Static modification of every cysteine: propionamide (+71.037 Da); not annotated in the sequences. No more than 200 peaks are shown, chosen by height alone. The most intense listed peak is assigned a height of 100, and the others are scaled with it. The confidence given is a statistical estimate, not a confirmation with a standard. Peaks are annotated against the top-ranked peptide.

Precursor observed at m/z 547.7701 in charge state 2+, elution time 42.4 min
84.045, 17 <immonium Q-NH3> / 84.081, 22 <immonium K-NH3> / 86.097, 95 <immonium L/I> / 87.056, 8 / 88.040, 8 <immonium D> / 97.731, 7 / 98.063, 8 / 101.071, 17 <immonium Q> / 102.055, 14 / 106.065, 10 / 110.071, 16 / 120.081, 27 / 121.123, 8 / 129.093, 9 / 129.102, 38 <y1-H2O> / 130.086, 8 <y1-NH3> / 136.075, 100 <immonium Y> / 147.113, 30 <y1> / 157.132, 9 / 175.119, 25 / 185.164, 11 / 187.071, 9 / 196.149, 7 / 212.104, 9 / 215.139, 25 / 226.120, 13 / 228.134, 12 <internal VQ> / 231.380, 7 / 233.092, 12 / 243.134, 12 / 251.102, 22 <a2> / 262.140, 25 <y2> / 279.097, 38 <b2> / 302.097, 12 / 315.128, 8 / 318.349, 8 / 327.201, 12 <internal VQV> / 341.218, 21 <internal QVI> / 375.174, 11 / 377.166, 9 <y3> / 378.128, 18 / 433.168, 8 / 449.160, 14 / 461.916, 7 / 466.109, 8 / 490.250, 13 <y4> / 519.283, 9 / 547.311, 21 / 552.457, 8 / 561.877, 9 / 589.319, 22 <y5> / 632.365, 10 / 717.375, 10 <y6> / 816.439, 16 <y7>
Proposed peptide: YDVQVIDDK [99%]
PTMs: none
Molecular formula: C48H75N11O18
Precursor error: -3.2 ppm
Bonds covered: 7 of 8
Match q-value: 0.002
Precursor neutral mass: 1093.526 Da

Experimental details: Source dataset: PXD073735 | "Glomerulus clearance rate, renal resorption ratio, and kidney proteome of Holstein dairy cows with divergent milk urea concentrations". This sample is of Bos taurus origin. The protein sample was treated with trypsin for digestion. Acquisition was done on Q Exactive HF.